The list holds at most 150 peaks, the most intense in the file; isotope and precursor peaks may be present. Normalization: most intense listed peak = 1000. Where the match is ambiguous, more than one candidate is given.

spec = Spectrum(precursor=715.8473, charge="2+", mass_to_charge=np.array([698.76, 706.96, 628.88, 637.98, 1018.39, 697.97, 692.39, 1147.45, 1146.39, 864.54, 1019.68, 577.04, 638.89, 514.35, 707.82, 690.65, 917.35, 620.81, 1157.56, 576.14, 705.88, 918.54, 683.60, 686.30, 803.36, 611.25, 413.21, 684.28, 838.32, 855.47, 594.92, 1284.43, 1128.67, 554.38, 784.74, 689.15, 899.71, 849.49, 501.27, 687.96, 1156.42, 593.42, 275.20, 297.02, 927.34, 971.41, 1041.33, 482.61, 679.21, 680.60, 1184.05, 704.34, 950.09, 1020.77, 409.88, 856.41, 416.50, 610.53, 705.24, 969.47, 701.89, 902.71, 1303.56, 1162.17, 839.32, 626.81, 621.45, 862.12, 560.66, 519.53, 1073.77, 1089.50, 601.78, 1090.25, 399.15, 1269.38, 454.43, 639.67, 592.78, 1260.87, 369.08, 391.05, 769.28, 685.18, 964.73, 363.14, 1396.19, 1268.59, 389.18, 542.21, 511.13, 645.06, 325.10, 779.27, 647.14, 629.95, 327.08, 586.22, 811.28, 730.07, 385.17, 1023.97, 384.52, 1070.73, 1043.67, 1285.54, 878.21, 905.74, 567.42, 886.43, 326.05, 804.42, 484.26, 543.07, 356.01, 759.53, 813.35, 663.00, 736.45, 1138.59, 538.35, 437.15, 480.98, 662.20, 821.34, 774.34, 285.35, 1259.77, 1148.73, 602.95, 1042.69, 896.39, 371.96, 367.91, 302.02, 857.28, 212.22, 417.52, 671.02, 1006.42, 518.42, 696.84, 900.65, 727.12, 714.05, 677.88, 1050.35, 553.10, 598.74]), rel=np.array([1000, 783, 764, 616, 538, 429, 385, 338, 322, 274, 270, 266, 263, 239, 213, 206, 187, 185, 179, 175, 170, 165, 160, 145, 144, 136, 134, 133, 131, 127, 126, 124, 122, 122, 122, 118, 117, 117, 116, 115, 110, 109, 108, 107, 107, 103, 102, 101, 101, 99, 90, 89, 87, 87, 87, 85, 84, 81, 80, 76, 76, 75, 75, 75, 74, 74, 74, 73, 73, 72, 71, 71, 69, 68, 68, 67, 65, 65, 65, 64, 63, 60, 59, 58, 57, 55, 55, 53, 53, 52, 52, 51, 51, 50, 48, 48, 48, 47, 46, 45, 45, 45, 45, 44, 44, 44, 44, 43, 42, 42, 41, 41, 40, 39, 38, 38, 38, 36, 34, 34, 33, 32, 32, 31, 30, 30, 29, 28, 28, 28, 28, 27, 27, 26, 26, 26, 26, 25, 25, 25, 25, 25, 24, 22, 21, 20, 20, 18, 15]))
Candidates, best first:
#1 GVQGATNVQGEDQK (0.99)
Matched intensity: 32%
Bonds covered: 11 of 13
Order not shown by the fragments: G1-V2, G10-E11
Matched peaks:
275.20: y2
325.10: b4-NH3
385.17: a5
413.21: b5
576.14: y5
611.25: b7-NH3
628.88: y12-H2O^2
637.98: y12^2
686.30: y6-H2O
704.34: y6
706.96: precursor-H2O^2
803.36: y7
804.42: y7+i
838.32: b9-NH3
839.32: b9-NH3+i
855.47: b9
856.41: b9+i
917.35: y8
1018.39: y9
1041.33: b11
1089.50: y10
1146.39: y11
1156.42: b12
1284.43: b13
1285.54: b13+i

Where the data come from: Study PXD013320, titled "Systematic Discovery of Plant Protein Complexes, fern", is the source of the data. Taxon: Ceratopteris richardii. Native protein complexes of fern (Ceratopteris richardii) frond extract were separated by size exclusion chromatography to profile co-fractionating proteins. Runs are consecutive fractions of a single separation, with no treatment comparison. Recorded for this sample: run type: fraction series; material: frond extract; extract: native extract, size exclusion chromatography. The protease here was trypsin. Data were collected on Orbitrap Fusion. The fragment scans are low resolution (about ±0.5 m/z).